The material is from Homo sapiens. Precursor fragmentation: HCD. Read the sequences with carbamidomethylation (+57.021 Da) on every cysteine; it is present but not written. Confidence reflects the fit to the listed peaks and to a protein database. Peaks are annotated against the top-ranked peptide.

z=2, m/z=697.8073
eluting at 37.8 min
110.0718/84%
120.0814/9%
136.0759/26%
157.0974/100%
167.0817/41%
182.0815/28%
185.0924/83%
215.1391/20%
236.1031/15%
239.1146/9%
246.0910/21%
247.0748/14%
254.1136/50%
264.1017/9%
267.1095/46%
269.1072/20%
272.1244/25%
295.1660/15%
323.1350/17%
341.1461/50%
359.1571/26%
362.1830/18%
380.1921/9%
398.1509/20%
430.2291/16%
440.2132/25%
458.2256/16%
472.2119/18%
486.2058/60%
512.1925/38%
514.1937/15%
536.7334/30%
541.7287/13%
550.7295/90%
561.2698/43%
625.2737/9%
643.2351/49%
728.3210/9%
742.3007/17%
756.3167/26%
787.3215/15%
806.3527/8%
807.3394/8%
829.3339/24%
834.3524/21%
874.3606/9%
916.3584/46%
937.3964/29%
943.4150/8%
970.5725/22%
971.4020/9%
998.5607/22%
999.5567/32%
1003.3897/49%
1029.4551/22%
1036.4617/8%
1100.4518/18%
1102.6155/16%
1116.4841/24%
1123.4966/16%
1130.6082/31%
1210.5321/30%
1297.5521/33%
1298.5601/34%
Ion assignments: 110.0718: immonium H | 136.0759: immonium Y | 157.0974: a(2)+ | 167.0817: b(2)-H2O+ | 182.0815: y(1)+ | 185.0924: b(2)+ | 239.1146: internal HE-CO | 246.0910: internal MN | 254.1136: b(3)-H2O+ | 267.1095: internal HE | 269.1072: internal MH | 272.1244: b(3)+ | 295.1660: y(2)+ | 341.1461: b(4)-H2O+ | 359.1571: b(4)+ | 362.1830: internal HEI-H2O | 380.1921: internal HEI | 398.1509: internal MHE | 430.2291: a(5)+ | 440.2132: b(5)-H2O+ | 458.2256: b(5)+ | 486.2058: b(9)++ | 512.1925: internal NMHE | 514.1937: internal MNMH | 541.7287: b(10)-H2O++ | 550.7295: b(10)++ | 561.2698: y(4)+ | 806.3527: y(6)+ | 834.3524: b(8)+ | 937.3964: y(7)+ | 943.4150: a(9)+ | 971.4020: b(9)+ | 1036.4617: y(8)+ | 1100.4518: b(10)+ | 1123.4966: y(9)+ | 1210.5321: y(10)+ | 1297.5521: y(11)+ | 1298.5601: y(11)+ 13C
Peptide: PSSSVMNMHEIY
Conf.: confident
Other candidates: nothing close
PTMs: none; Monoisotopic mass: 1393.6006 Da; Mass error: -0.4 ppm; Intensity explained: 68%; Bond coverage: 10 of 11; Protein match: Tubulointerstitial nephritis antigen-like (TINAGL1, Q9GZM7); Protein's organism: Homo sapiens